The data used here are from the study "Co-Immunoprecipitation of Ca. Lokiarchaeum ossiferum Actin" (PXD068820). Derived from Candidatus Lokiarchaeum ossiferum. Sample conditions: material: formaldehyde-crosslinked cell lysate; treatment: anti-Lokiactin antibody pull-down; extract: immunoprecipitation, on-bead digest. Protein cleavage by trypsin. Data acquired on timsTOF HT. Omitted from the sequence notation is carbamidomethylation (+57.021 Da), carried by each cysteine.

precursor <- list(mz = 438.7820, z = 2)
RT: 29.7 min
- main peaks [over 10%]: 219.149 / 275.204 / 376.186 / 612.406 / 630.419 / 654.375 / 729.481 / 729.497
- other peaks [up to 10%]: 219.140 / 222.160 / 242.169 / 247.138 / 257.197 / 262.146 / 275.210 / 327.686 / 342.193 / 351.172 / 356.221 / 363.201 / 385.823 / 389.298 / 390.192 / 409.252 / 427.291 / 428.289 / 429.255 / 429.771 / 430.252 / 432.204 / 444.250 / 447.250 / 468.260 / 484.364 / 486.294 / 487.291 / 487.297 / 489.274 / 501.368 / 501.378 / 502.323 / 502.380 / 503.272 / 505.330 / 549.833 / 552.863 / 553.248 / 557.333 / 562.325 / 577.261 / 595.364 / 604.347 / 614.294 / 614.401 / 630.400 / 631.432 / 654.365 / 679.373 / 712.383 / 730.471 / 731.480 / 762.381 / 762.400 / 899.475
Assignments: y2 275.21 | y4 501.38 | y5 630.42 | y6 729.48 | b3 376.19 | b4 489.27 | y2-H2O 257.20 | y5-H2O 612.41 | a2 219.15 | precursor-H2O++ 429.77 | internal-ELI 356.22
Ranked matches:
1. FVELIKK (very likely, 95%)
Mods: none
Chemical formula: C43H73N9O10
Precursor mass error: +1.6 ppm
Share of listed intensity explained: 46%
Bond coverage: 5 of 6